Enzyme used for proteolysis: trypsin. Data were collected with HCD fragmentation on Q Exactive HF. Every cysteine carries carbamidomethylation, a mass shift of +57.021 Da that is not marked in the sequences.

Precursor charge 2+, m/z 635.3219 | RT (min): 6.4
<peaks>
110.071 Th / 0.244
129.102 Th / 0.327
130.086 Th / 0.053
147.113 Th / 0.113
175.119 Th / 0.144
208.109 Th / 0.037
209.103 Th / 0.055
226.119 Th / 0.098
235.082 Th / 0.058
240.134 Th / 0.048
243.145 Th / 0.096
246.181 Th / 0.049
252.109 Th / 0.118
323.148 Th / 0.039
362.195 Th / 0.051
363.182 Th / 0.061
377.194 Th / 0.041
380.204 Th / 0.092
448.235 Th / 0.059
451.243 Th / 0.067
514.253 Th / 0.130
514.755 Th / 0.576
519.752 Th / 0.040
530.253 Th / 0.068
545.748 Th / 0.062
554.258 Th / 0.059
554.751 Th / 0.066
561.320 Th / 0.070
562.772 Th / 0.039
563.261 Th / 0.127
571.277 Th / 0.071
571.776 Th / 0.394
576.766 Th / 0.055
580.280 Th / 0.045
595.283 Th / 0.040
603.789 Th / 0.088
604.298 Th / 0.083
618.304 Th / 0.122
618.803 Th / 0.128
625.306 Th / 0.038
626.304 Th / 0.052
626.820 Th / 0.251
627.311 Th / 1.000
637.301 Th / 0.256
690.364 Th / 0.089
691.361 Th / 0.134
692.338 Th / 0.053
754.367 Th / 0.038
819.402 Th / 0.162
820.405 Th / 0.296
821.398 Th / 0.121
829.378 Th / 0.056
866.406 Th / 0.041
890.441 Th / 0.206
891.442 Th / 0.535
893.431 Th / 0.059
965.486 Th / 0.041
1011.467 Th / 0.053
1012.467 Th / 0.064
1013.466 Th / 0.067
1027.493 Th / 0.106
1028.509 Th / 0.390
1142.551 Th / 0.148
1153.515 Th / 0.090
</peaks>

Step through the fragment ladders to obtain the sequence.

The precursor m/z of 635.3219 at charge 2+ translates to a neutral mass of 1268.629 Da.

y series read C-terminus first; origin at water plus a proton (19.018):
y1 175.119: +156.101 = R
y3 377.194: +202.075 = a gap that may be A + M, or D + S (this step gives no order)
y4 448.235: +71.041 = A
y5 561.320: +113.085 = L/I
y6 690.364: +129.044 = E
y7 819.402: +129.038 = E
y8 890.441: +71.039 = A
y9 1027.493: +137.052 = H
From the final y ion to the whole peptide (MH+): 242.14 = a gap that may be E + L/I, or K + N (this step gives no order)

In the b series, reading runs from the N-terminus and begins at a proton (1.007):
b2 243.145: +242.138 = a gap that may be E + L/I, or K + N (this step gives no order)
b3 380.204: +137.059 = H
b4 451.243: +71.039 = A
b5 580.280: +129.037 = E
b ion 893.431: +313.151 = an unassigned stretch
What remains between the final b ion and the whole peptide (MH+, less water)? 358.19 = an unassigned stretch

From these steps alone: <gap 242.138>HAEELA<gap 202.075>R. Each L may be isoleucine.

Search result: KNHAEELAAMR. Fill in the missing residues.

KN weighs 242.138, for the gap of 242.138.
AM weighs 202.078, for the gap of 202.075.
Its calculated mass is 1268.630 Da, and the precursor gives 1268.629.

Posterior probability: 0.99
Ions assigned: 110.071 imm. H, 175.119 y1, 226.119 b2-NH3, 243.145 b2, 323.148 NHA internal, 362.195 b3-H2O, 363.182 b3-NH3, 377.194 y3, 380.204 b3, 448.235 y4, 451.243 b4, 514.253 y9++, 561.320 y5, 562.772 y10-NH3++, 563.261 b5-NH3, 571.277 y10++, 580.280 b5, 626.820 parent-NH3++, 690.364 y6, 819.402 y7, 890.441 y8, 893.431 b8, 1027.493 y9